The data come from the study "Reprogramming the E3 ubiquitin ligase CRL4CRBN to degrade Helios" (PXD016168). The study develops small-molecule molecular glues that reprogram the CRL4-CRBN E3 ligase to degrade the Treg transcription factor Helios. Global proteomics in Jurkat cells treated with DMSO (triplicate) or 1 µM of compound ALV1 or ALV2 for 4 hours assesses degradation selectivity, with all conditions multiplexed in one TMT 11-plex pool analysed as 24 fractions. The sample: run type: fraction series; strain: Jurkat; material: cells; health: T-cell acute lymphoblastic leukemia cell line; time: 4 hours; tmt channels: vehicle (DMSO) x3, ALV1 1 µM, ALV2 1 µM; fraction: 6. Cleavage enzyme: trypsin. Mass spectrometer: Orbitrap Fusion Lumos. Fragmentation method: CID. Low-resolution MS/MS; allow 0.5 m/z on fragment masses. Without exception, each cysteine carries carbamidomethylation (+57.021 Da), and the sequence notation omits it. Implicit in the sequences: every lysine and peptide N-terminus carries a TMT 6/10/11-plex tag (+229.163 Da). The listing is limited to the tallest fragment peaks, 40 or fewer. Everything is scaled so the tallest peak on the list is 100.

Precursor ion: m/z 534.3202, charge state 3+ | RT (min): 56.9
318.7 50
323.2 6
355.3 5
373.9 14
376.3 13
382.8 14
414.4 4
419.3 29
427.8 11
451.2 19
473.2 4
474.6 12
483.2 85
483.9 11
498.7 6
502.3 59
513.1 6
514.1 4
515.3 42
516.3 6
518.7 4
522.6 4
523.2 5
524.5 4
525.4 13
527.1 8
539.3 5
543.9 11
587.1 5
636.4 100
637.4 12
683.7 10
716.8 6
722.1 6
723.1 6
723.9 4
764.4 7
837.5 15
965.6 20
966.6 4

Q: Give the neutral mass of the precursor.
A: Multiplying (m/z − 1.00728) by 3 gives a neutral mass of 1599.939 Da.

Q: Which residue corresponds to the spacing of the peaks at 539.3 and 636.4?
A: The match is proline (P): gap 97.1, residue mass 97.1.

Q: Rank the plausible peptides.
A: AITPPQQPYK
Confidence: 99%

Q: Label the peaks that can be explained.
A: 636.4 is y3+; 483.2 is b7++; 318.7 is y3++; 515.3 is b3+; 419.3 is b6++; 965.6 is b7+; 837.5 is b6+; 382.8 is y4++; 376.3 is y1+; 637.4 is y3+ iso1; 543.9 is y7++; 764.4 is y4+; 516.3 is b3+ iso1; 355.3 is b5++; 539.3 is y2+; 966.6 is b7+ iso1; 414.4 is b2+

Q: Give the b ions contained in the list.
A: b2, b3, b5, b6 and b7.